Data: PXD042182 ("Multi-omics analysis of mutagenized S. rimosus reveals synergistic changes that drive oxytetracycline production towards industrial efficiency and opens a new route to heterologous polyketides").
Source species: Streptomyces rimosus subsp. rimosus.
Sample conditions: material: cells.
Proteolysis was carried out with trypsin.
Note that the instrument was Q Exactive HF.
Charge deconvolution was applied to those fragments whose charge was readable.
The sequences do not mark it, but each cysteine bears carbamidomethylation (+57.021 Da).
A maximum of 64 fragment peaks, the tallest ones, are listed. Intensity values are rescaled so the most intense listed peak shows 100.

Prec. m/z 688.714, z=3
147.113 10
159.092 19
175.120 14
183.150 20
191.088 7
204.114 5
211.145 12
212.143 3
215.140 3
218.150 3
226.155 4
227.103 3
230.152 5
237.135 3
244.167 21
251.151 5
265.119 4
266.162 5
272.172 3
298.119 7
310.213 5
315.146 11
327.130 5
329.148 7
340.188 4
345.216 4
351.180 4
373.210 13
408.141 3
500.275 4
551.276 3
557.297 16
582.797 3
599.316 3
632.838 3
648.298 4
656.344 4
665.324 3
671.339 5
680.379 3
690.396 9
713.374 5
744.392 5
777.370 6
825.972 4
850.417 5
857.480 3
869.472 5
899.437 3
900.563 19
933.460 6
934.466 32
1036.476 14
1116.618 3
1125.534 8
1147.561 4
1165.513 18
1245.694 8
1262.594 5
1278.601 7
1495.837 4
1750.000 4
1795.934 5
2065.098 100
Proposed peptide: WQVHNPHHKPLVVFTPK
Confidence in the match: secure, 99%
PTMs: none
Elemental formula: C99H146N28O21
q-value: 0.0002
Protein: Multifunctional 2-oxoglutarate metabolism enzyme (kgd, A0ABY3YYC2)
Location: 1105-1121
Measured neutral mass: 2063.120 Da
Assignments: 147.11: y1, 159.09: immonium W, 226.16: y2-H2O, 244.17: y2, 298.12: b2-NH3, 310.21: int. PLV, 315.15: b2, 345.22: y3, 351.18: int. VHN, 500.28: int. PHHK, 551.28: b4, 582.80: b9++, 648.30: b5-NH3, 665.32: b5, 825.97: y14++, 899.44: b7, 900.56: y8, 1036.48: b8, 1147.56: b9-NH3, 1495.84: y13-H2O, 1750.00: y15